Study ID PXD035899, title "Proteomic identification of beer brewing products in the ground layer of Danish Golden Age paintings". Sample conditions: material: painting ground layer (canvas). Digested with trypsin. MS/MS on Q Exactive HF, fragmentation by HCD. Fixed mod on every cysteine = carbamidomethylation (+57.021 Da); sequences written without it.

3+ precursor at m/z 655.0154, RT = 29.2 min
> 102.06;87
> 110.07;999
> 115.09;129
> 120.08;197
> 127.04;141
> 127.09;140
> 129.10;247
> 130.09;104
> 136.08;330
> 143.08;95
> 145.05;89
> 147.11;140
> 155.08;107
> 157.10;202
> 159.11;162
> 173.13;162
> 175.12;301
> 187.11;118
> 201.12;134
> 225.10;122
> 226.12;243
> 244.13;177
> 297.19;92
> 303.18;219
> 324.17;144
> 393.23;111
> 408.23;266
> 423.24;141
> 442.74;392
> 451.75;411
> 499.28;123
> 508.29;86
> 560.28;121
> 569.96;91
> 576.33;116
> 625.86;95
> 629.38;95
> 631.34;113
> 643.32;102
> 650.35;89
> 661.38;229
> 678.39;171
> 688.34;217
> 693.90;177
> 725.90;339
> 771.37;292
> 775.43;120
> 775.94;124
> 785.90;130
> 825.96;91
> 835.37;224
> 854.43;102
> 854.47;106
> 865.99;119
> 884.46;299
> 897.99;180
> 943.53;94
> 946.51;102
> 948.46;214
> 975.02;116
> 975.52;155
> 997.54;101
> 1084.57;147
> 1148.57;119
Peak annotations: 175.12 [y1] | 303.18 [y2] | 560.28 [y4] | 688.34 [y5] | 835.37 [y6] | 948.46 [y7] | 1148.57 [y9] | 643.32 [y10^2] | 785.90 [y13^2] | 854.43 [y14^2] | 569.96 [y14^3] | 143.08 [b2] | 393.23 [b4] | 678.39 [b7] | 408.23 [b8^2] | 451.75 [b9^2] | 508.29 [b10^2] | 771.37 [y6-CH4SO] | 884.46 [y7-CH4SO] | 997.54 [y8-CH4SO] | 1084.57 [y9-CH4SO] | 442.74 [b9-H2O^2] | 499.28 [b10-H2O^2] | 115.09 [a2] | 159.11 [SV-CO internal] | 173.13 [SI-CO internal] | 187.11 [SV internal] | 201.12 [SI internal] | 225.10 [HS internal] | 324.17 [HSV internal] | 423.24 [HSVV internal] | 102.06 [imm(E)] | 110.07 [imm(H)]
Call: AAIHSVVHSIIM[Oxidation]QQEQR (confidence 99%)
PTMs: oxidation on M12; Calculated monoisotopic mass: 1962.0105 Da; Intensity explained: 58%; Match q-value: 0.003; Stretches of unproven order: S5-V7, Q14-E15